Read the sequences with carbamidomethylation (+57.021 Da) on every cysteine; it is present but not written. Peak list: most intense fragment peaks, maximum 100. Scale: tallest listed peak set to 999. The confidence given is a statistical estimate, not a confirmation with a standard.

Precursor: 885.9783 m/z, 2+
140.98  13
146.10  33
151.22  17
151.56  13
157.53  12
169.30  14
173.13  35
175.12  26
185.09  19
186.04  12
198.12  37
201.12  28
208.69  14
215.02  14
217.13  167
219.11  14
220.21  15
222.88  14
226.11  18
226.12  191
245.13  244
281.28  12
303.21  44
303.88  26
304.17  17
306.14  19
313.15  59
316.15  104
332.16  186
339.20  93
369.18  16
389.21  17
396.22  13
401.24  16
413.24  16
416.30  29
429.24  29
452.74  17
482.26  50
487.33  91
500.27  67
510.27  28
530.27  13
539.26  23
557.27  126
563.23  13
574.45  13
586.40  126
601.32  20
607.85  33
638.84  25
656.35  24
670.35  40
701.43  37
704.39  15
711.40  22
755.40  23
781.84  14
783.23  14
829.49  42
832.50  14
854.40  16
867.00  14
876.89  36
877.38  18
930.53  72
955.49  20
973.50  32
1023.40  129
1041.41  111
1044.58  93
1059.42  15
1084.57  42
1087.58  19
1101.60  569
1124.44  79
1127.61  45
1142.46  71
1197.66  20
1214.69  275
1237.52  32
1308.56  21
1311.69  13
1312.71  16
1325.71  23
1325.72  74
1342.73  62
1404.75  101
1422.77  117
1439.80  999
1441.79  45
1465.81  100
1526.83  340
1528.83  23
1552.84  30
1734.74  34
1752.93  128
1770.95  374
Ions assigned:
y2 +RK	303.21
y3 +L	416.30
y4 +A	487.33
y5 +V	586.40
y6 +D	701.43
y7 +Q	829.49
y8 +T	930.53
y9 +N	1044.58
y10 +G	1101.60
y11 +L	1214.69
y11^2	607.85
y12 +Q	1342.73
y13 +P	1439.80
y14 +S	1526.83
b2 +(+26.02)-FA	245.13
b3 +S	332.16
b5 +PQ	557.27
b6 +L	670.35
y10-NH3	1084.57
y11-NH3	1197.66
y12-NH3	1325.72
y13-NH3	1422.77
y13-H2O^2	711.40
y14-NH3^2	755.40
b5-H2O	539.26
a1	146.10
a2	217.13
a3	304.17
parent	1770.95
internal-SP	185.09
internal-PQ-CO	198.12
internal-PQ	226.12
internal-SPQ	313.15
internal-PQL	339.20
internal-PQLG	396.22
internal-PQLGN	510.27
ID: (+26.02)-FASPQLGNTQDVALRK - 90%
Modified residues: an acetaldehyde adduct on the N-terminus
Precursor mass error: -0.2 ppm
Organism: Nitrososphaera viennensis
Precursor neutral mass: 1769.942 Da
Residues the ladder does not order: F1-A2, R15-K16

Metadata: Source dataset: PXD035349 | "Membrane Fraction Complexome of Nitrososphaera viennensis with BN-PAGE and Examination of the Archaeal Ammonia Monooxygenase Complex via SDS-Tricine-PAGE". The specimen is from Nitrososphaera viennensis EN76. Membrane fractions were isolated by ultracentrifugation, solubilised with DDM and separated by 3-12% BN-PAGE or 15% SDS-Tricine-PAGE. Gel bands were reduced, alkylated and digested with trypsin, chymotrypsin or GluC, then desalted on C18 StageTips. Analysis by nanoLC-MS/MS on a Q Exactive HF-X with HCD. Sample details: strain: EN76; material: membrane fraction; medium: freshwater medium with ammonium chloride and pyruvate; setting: continuous bioreactor culture; extract: n-dodecyl-beta-D-maltoside solubilised membrane proteins, gel bands. Proteins were cut into peptides with trypsin. Fragments with a clear isotope pattern were recalculated as singly charged ions.